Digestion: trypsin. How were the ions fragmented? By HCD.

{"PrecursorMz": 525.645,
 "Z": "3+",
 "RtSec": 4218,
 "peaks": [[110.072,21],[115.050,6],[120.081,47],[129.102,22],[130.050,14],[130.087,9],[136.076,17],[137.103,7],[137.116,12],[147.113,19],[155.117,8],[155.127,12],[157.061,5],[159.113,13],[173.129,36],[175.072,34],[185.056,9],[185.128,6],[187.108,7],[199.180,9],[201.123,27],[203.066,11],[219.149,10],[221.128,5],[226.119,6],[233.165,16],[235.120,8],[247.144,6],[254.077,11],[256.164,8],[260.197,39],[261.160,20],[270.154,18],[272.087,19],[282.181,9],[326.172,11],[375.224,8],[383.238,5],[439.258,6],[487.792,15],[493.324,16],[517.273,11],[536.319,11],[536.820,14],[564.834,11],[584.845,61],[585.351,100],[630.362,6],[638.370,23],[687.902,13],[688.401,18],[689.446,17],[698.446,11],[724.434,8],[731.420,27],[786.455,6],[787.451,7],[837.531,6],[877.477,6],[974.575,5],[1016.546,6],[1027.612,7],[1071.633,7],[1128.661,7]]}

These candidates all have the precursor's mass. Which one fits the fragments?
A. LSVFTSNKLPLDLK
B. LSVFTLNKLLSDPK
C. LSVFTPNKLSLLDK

Choice A (LSVFTSNKLPLDLK). Series b and y, matched ions: 12 for A, 8 for B and 9 for C.

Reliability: 0.99
Peak annotations:
y1	147.113
y2	260.197
y3	375.224
y6	698.446
y9	1027.612
y10	1128.661
y10^2	564.834
y11^2	638.370
y12^2	687.902
y13^2	731.420
b2	201.123
b8	877.477
y1-18	129.102
y1-17	130.087
b3-18	282.181
a2	173.129
internal-SV-28	159.113
internal-SV	187.108
internal-VF-28	219.149
internal-VF	247.144
internal-PLD	326.172
internal-LPLD	439.258
imm F	120.081
y12^2 M+1	688.401